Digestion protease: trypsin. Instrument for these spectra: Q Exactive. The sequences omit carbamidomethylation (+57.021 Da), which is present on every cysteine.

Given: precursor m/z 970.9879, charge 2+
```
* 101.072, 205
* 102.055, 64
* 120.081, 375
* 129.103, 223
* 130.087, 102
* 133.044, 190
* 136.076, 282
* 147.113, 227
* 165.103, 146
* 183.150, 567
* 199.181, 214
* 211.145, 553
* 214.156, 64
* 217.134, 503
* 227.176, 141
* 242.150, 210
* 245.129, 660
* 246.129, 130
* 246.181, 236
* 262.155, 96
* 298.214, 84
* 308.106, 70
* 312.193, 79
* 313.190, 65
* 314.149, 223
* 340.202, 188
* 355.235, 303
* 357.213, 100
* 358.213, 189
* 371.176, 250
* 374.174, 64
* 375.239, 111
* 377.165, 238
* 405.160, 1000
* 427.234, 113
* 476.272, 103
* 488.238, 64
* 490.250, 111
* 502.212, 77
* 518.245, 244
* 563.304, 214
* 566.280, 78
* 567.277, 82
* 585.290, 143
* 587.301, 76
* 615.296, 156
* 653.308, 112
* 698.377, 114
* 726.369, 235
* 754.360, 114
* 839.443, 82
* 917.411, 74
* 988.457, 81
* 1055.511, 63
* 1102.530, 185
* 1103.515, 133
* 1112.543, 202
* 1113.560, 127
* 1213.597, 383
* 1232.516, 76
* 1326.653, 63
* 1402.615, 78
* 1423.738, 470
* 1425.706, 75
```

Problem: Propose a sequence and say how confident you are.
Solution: IPFCPITGSEIYSTEVK - 99%

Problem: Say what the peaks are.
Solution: 405.160 -> int PFC, 245.129 -> int PF, 183.150 -> a(2), 211.145 -> b(2), 217.134 -> int PF-CO, 1423.738 -> y(13), 1213.597 -> y(11), 120.081 -> imm(F), 136.076 -> imm(Y), 371.176 -> int CPI, 518.245 -> b(4), 246.181 -> y(2), 726.369 -> y(6), 147.113 -> y(1), 129.103 -> y(1)-H2O, 563.304 -> y(5), 1112.543 -> y(10), 133.044 -> imm(C(cam)), 358.213 -> b(3), 340.202 -> b(3)-H2O, 1102.530 -> b(10), 615.296 -> b(5), 585.290 -> int PITGSE, 490.250 -> a(4), 476.272 -> y(4), 130.087 -> y(1)-NH3, 357.213 -> y(3)-H2O, 839.443 -> y(7), 312.193 -> int PIT, 502.212 -> int PFCP, 587.301 -> a(5), 308.106 -> int FC, 102.055 -> imm(E)

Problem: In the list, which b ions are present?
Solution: b2, b3, b4, b5 and b10.